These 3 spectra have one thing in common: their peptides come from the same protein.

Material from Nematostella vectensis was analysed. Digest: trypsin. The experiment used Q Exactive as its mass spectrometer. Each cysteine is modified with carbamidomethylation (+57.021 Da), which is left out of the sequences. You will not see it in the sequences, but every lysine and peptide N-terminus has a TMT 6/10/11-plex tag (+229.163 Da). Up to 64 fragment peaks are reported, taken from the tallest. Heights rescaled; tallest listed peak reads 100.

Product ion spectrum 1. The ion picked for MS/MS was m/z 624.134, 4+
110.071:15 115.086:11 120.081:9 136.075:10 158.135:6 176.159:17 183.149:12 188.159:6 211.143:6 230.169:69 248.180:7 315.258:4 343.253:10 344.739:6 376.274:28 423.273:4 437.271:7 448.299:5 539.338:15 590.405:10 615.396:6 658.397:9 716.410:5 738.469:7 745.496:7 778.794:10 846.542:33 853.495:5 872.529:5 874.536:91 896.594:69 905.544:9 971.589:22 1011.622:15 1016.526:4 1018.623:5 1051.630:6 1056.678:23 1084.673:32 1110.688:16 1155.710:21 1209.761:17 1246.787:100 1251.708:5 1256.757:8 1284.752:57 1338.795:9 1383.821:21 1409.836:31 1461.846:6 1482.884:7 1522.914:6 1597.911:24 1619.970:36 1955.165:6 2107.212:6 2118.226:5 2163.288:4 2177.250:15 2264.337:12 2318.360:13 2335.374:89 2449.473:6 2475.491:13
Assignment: TKGEPIAEVVDKYK
P(correct): 0.99
Labelled peaks: 376.274 = y1, 539.338 = y2, 896.594 = y3, 1011.622 = y4, 1110.688 = y5, 1209.761 = y6, 1338.795 = y7, 1409.836 = y8, 1522.914 = y9, 1619.970 = y10, 2163.288 = y13, 344.739 = b2²⁺, 745.496 = b3, 874.536 = b4, 971.589 = b5, 1084.673 = b6, 1155.710 = b7, 1284.752 = b8, 1383.821 = b9, 1482.884 = b10, 1597.911 = b11, 1955.165 = b12, 2118.226 = b13, 846.542 = a4, 1056.678 = a6, 1256.757 = a8, 183.149 = internal-PI-CO, 211.143 = internal-PI, 136.075 = immonium Y, 230.169 = intact tag

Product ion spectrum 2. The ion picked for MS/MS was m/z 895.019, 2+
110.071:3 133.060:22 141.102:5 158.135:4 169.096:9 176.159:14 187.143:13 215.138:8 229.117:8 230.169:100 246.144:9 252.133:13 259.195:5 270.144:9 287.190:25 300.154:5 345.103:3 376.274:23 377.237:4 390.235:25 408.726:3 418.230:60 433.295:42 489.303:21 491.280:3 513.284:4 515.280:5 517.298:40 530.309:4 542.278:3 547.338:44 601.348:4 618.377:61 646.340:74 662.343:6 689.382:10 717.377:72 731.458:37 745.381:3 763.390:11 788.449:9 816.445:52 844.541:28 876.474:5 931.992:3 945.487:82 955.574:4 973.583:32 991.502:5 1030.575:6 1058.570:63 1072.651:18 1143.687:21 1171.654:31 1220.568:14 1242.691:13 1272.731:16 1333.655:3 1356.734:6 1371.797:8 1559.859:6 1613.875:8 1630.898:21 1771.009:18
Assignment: GMVEAVELIANGK
P(correct): 0.99
Labelled peaks: 376.274 = y1, 433.295 = y2, 547.338 = y3, 618.377 = y4, 731.458 = y5, 844.541 = y6, 973.583 = y7, 1072.651 = y8, 1143.687 = y9, 1272.731 = y10, 1371.797 = y11, 287.190 = b1, 418.230 = b2, 517.298 = b3, 646.340 = b4, 717.377 = b5, 816.445 = b6, 945.487 = b7, 1058.570 = b8, 1171.654 = b9, 1242.691 = b10, 1356.734 = b11, 530.309 = y3-NH3, 601.348 = y4-NH3, 955.574 = y7-H2O, 259.195 = a1, 390.235 = a2, 489.303 = a3, 689.382 = a5, 788.449 = a6, 1030.575 = a8, 229.117 = internal-VE, 300.154 = internal-VEA, 230.169 = intact tag

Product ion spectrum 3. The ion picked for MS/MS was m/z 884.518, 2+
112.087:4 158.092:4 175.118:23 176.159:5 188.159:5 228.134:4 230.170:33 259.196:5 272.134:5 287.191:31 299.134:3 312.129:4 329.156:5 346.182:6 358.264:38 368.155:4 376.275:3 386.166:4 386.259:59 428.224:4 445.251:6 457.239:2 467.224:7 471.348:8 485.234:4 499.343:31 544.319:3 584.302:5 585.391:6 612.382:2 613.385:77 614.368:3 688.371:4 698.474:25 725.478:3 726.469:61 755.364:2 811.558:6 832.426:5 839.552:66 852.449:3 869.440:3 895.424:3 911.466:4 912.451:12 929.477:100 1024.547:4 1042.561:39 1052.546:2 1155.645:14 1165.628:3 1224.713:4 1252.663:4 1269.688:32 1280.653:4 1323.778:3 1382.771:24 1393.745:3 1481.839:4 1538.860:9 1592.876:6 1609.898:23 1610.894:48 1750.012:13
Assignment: GVINILPGSGSVVGNR
P(correct): 0.99
Labelled peaks: 175.118 = y1, 346.182 = y3, 445.251 = y4, 544.319 = y5, 688.371 = y7, 832.426 = y9, 929.477 = y10, 1042.561 = y11, 1155.645 = y12, 1269.688 = y13, 1382.771 = y14, 1481.839 = y15, 287.191 = b1, 386.259 = b2, 499.343 = b3, 613.385 = b4, 726.469 = b5, 839.552 = b6, 1224.713 = b11, 1323.778 = b12, 158.092 = y1-NH3, 272.134 = y2-NH3, 329.156 = y3-NH3, 428.224 = y4-NH3, 911.466 = y10-H2O, 912.451 = y10-NH3, 1024.547 = y11-H2O, 1252.663 = y13-NH3, 259.196 = a1, 358.264 = a2, 471.348 = a3, 585.391 = a4, 698.474 = a5, 811.558 = a6, 228.134 = internal-IN, 299.134 = internal-PGSG, 386.166 = internal-PGSGS, 485.234 = internal-PGSGSV, 112.087 = immonium R-NH3, 230.170 = intact tag

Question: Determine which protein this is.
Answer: 10-formyltetrahydrofolate dehydrogenase (NEMVEDRAFT_v1g200699, A7RQR3).

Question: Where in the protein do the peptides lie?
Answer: TKGEPIAEVVDKYK (64-77), GMVEAVELIANGK (178-190), GVINILPGSGSVVGNR (593-608).

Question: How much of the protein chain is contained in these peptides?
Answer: Sequence coverage: 43/874 residues, 5%.